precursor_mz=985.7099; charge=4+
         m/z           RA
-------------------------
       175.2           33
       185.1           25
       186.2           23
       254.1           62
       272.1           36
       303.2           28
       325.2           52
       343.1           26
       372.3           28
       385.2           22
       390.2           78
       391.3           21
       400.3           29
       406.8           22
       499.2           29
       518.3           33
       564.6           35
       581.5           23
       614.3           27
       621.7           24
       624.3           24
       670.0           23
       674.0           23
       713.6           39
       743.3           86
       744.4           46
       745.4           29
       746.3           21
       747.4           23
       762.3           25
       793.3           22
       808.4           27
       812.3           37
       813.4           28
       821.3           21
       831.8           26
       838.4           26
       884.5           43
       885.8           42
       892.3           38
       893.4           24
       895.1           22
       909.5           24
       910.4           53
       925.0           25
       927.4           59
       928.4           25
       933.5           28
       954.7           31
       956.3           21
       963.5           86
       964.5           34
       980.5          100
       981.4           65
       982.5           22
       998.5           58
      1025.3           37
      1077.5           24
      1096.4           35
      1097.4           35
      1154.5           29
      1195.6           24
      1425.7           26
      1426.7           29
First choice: QTAVTHTVAAPSSMGSNFSSIPSSAPSSGVADS(ph)PQQSQR, probability 99%
Modified residues: phosphorylation on S33; Elemental formula: C159H256N49O64PS; Theoretical neutral mass: 3938.7742 Da; Explained intensity: 55%; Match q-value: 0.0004; Protein match: DNA ligase 1 (CDC9, P04819); Position in protein: 87-125; Neutral mass: 3938.810 Da; Order not shown by the fragments: Q1-V4, T5-V8, P11-I21, P22-A25, S27-G29, P34-Q35
Peak annotations: 175.2 = y1, 303.2 = y2, 390.2 = y3, 518.3 = y4, 743.3 = y6, 910.4 = y7, 1025.3 = y8, 1096.4 = y9, 1195.6 = y10, 1426.7 = y13, 762.3 = y14++, 933.5 = y18++, 400.3 = b4, 838.4 = b8, 909.5 = b9, 980.5 = b10, 812.3 = y7-H3PO4, 406.8 = y7-H3PO4++, 927.4 = y8-H3PO4, 998.5 = y9-H3PO4, 1097.4 = y10-H3PO4, 1154.5 = y11-H3PO4, 1425.7 = y14-H3PO4, 963.5 = b10-NH3, 821.3 = b8-NH3 or b17++, 391.3 = y3 M+1, 744.4 = y6 M+1, 928.4 = y8-H3PO4 M+1, 964.5 = b10-NH3 M+1, 981.4 = b10 M+1

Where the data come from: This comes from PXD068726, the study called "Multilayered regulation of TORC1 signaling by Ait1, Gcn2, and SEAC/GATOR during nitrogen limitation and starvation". The sample under study is from Saccharomyces cerevisiae. Proteins reduced/alkylated (TCEP, iodoacetamide), digested with LysC then trypsin, C18 desalted, phosphopeptides enriched with Ti(IV)-IMAC (flow-through kept for total protein); label-free LC-MS/MS on Orbitrap Fusion Lumos. Cleavage enzyme: trypsin. Acquired on Orbitrap Fusion Lumos. Fragment masses are of low resolution, good to about 0.5 m/z.